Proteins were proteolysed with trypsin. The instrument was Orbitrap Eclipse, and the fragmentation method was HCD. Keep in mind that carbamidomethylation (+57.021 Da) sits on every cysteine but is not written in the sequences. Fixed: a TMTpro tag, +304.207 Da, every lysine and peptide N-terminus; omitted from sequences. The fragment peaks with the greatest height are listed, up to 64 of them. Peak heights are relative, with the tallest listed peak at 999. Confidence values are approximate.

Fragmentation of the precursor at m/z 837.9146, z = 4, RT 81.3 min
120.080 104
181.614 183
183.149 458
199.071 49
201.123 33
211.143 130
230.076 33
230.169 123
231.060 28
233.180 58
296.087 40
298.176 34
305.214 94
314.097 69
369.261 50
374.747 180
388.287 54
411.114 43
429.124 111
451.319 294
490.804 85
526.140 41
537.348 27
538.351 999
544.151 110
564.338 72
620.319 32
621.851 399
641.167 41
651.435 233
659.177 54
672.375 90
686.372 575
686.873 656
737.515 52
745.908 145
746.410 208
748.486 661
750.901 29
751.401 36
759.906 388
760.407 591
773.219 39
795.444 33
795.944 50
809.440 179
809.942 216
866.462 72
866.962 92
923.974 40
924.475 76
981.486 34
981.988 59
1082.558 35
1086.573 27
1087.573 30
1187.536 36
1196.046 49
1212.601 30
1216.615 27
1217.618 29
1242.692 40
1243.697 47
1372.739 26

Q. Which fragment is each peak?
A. y1 at 451.32, y2 at 538.35, y3 at 651.44, y4 at 748.49, y4(2+) at 374.75, b1 at 737.52, b1(2+) at 369.26, b4(2+) at 490.80, b5(2+) at 564.34, b6 at 1242.69, b6(2+) at 621.85, b7(2+) at 686.37, b8(2+) at 759.91, b9(2+) at 809.44, b10(2+) at 866.46, b11(2+) at 923.97, b12(2+) at 981.49, b8-18(2+) at 750.90, internal LP-28 at 183.15, internal IS at 201.12, internal LP at 211.14, internal ND at 230.08, internal DD at 231.06, internal PIS at 298.18, Imm-F at 120.08, intact tag at 305.21, b7(2+)+i at 686.87, b8-18(2+)+i at 751.40, b8(2+)+i at 760.41, b9(2+)+i at 809.94, b10(2+)+i at 866.96, b11(2+)+i at 924.48, b12(2+)+i at 981.99, b6+i at 1243.70

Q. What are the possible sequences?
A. KGGEFDEFVNDDT[+79.9663]DDDLPISK
Probability correct: 99%
Could also be: -

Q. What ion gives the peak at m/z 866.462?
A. The identity of the m/z 866.462 peak is b10(2+): the first 10 residues (KGGEFDEFVN), charge 2+.

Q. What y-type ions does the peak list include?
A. y1, y2, y3 and y4.

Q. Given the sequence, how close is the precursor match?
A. Against the calculated m/z of 837.9140, the error is +0.7 ppm.